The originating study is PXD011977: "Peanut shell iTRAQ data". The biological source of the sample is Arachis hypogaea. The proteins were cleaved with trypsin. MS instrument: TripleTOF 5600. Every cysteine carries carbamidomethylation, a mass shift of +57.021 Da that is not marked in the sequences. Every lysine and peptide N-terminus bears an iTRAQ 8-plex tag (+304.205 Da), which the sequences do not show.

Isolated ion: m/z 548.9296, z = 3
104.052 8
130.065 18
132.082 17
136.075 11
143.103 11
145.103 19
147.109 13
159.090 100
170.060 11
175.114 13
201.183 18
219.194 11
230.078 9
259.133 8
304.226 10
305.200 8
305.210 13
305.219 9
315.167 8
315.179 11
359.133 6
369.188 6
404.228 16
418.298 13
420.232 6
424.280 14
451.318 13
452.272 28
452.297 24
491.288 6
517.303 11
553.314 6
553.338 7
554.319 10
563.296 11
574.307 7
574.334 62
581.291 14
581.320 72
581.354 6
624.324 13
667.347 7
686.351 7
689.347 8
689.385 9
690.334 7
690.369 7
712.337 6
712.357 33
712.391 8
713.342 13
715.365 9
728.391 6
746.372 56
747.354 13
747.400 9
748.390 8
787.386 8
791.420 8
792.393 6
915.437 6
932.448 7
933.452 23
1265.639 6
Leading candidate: FEMWGDGLQTR selected as M+1, 90%
Modified residues: only the fixed ones; Elemental formula: C66[13C]7H110N19[15N]O21S; Backbone bonds with an ion: 9 of 10; Order taken from the database: Q9-T10
Annotated peaks: 104.052 M immonium; 159.090 W immonium; 175.114 y1; 259.133 y2-NH3; 305.210 cleaved tag; 359.133 internal WGD; 404.228 y3; 424.280 a1; 452.272 b1; 517.303 y4; 553.314 a2; 554.319 a2 13C; 563.296 b2-H2O; 574.334 y5; 581.320 b2; 689.347 y6; 712.357 b3; 746.372 y7; 915.437 y8-NH3; 932.448 y8; 933.452 y8 13C